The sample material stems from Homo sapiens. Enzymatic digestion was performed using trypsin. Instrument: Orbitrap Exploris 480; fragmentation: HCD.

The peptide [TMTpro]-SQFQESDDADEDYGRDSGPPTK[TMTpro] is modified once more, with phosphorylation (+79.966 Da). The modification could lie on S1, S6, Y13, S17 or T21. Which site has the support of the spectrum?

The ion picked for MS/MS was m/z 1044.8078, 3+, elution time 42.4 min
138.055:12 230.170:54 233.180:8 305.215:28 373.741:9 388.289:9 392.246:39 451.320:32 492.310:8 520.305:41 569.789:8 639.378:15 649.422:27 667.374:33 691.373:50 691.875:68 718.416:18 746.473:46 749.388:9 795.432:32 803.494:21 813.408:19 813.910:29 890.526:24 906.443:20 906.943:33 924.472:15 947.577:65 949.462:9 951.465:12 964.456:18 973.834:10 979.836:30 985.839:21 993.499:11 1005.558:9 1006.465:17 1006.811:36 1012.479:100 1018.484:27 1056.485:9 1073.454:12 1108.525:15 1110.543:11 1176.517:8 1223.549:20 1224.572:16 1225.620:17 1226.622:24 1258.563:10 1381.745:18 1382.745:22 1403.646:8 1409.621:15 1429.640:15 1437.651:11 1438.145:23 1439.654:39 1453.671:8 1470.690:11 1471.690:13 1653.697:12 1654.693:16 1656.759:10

The ions b1 at 392.246, b2 at 520.305 and b3 at 667.374 fit S6 and not S1. S6 fits y10^2+ at 691.373, y12^2+ at 813.408 and y14^2+ at 906.443; the alternative, Y13, fails to. The assignment to S6 agrees with y10^2+ at 691.373, y6 at 890.526 and y14^2+ at 906.443, while the assignment to S17 does not. The modification is on S6: [TMTpro]-SQFQES[Phospho]DDADEDYGRDSGPPTK[TMTpro].

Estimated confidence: almost certain
Fragment matches: 451.32 y1, 649.42 y3, 746.47 y4, 373.74 y4^2+, 803.49 y5, 890.53 y6, 1005.56 y7, 1381.75 y10, 691.37 y10^2+, 813.41 y12^2+, 906.44 y14^2+, 392.25 b1, 520.31 b2, 667.37 b3, 795.43 b4, 924.47 b5, 993.50 b6-H3PO4, 1073.45 b6-H2O, 1108.53 b7-H3PO4, 1223.55 b8-H3PO4, 1409.62 b10-H3PO4, 1653.70 b12-H3PO4, 492.31 a2, 639.38 a3, 305.22 whole tag, 691.88 y10^2+ iso1, 813.91 y12^2+ iso1, 906.94 y14^2+ iso1, 1382.75 y10 iso1, 1654.69 b12-H3PO4 iso1